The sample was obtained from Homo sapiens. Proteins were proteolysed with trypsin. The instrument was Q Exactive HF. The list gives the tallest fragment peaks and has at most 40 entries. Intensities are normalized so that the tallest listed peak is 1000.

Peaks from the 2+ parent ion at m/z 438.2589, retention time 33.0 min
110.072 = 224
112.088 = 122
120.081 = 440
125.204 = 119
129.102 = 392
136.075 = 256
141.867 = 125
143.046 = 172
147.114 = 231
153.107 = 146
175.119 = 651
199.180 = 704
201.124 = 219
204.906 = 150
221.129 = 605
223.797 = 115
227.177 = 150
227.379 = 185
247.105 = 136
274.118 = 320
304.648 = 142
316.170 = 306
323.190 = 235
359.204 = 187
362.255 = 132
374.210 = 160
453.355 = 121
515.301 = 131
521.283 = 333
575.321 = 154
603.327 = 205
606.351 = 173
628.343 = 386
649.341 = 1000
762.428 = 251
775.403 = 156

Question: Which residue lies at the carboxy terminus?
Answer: It is arginine (R).

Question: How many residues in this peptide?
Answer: The peptide has 7 residues.

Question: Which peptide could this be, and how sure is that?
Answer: IIQFQAR
Confidence in the match: secure, 98%

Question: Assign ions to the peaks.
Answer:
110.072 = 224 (unassigned)
112.088 = 122 (immonium R-NH3)
120.081 = 440 (immonium F)
125.204 = 119 (unassigned)
129.102 = 392 (unassigned)
136.075 = 256 (unassigned)
141.867 = 125 (unassigned)
143.046 = 172 (unassigned)
147.114 = 231 (unassigned)
153.107 = 146 (unassigned)
175.119 = 651 (y(1))
199.180 = 704 (a(2))
201.124 = 219 (unassigned)
204.906 = 150 (unassigned)
221.129 = 605 (unassigned)
223.797 = 115 (unassigned)
227.177 = 150 (b(2))
227.379 = 185 (unassigned)
247.105 = 136 (unassigned)
274.118 = 320 (unassigned)
304.648 = 142 (unassigned)
316.170 = 306 (unassigned)
323.190 = 235 (unassigned)
359.204 = 187 (unassigned)
362.255 = 132 (unassigned)
374.210 = 160 (y(3))
453.355 = 121 (unassigned)
515.301 = 131 (unassigned)
521.283 = 333 (y(4))
575.321 = 154 (unassigned)
603.327 = 205 (unassigned)
606.351 = 173 (unassigned)
628.343 = 386 (unassigned)
649.341 = 1000 (y(5))
762.428 = 251 (y(6))
775.403 = 156 (unassigned)

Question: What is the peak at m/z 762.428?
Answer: The ion at m/z 762.428 is y(6), corresponding to the last 6 residues (IQFQAR), charge 1+.

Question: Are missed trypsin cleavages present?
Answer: There are none.

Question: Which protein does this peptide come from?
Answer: Unconventional myosin-VIIa (MYO7A, Q13402), residues 817 to 823.

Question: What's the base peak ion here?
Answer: The ion at m/z 649.341 is y(5), corresponding to the last 5 residues (QFQAR), charge 1+.